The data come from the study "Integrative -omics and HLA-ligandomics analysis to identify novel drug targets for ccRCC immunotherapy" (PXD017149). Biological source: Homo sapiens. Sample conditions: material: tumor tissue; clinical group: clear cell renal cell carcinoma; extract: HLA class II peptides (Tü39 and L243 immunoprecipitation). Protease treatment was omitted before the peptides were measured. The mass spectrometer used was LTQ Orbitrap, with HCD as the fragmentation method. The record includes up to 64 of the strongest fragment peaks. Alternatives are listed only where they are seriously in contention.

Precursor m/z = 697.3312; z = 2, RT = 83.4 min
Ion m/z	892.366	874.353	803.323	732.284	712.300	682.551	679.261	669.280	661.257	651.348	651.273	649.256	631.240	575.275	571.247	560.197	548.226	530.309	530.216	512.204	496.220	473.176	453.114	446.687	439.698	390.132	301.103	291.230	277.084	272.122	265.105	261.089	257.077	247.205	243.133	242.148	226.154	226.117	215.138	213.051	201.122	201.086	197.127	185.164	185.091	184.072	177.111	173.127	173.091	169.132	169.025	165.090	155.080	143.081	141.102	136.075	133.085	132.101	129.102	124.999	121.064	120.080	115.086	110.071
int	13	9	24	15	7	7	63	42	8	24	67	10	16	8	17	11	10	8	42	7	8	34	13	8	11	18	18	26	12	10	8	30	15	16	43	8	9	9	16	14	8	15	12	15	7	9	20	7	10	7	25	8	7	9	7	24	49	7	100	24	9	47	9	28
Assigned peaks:
- 132.101: y1 +L
- 261.089: b2 +[Acetyl]-AM[Oxidation]
- 390.132: b3 +E
- 892.366: b9
- 243.133: y2-H2O
- 560.197: b5-H2O
- 631.240: b6-H2O
- 732.284: b7-H2O
- 803.323: b8-H2O
- 874.353: b9-H2O
Best hit: [Acetyl]-AM[Oxidation]ESTATAAVAAEL (highly likely, 90%)
Modifications: acetylation on the N-terminus and oxidation on M2
Molecular formula: C57H96N14O24S
Theoretical neutral mass: 1392.6443 Da
Explained intensity: 16%
Bond coverage: 4 of 13
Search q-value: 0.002
Source protein: Nuclear autoantigenic sperm protein (NASP, P49321)
Residues: 2-15
Organism: Homo sapiens
Observed mass: 1392.648 Da